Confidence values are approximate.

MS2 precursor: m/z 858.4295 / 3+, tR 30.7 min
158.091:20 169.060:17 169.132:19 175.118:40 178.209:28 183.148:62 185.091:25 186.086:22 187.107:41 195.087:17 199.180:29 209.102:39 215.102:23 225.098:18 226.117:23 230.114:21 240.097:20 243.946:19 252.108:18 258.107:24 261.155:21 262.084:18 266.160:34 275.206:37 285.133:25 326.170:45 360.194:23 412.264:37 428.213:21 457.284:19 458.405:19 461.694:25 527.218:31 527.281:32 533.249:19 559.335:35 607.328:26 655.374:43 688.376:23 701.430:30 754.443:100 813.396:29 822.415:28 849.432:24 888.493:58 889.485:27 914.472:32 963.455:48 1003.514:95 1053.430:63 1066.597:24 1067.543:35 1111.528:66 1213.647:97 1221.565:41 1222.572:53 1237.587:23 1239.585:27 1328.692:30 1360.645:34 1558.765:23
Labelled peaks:
| m/z | ion |
|---|---|
| 275.206 | y2 |
| 326.170 | DPI internal |
| 412.264 | y3 |
| 428.213 | NAEL internal |
| 559.335 | y4 |
| 607.328 | y10 2+ |
| 655.374 | b6 |
| 688.376 | y5 |
| 754.443 | b7 |
| 888.493 | y7 |
| 914.472 | b8 |
| 1003.514 | y8 |
| 1213.647 | y10 |
| 1328.692 | y11 |
| 1360.645 | b12 |
| 1558.765 | y13 |
Peptide call: KVNAELVC[Carbamidomethyl]TTEDPIDSLEFHKK
Confidence in the match: confident, 99%
Could also be: -
Mods: carbamidomethylation on C8 | Molecular formula: C112H181N29O38S | Calculated mass: 2572.2843 Da | Explained intensity: 36% | Backbone bonds with an ion: 12 of 21 | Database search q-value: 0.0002 | Protein match: Uronate isomerase (uxaC, A5FC03) | Residues: 149-170 | Precursor neutral mass: 2572.267 Da | Residues the ladder does not order: K1-L6, T10-E11, P13-I14, S16-L17

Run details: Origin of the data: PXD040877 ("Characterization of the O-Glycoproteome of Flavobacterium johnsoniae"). Species: Flavobacterium johnsoniae UW101. Sample details: strain: UW101; material: soluble fraction; extract: SDS-PAGE gel bands, trypsin digest. Protein digestion was performed with trypsin. Instrument: Orbitrap Fusion Lumos.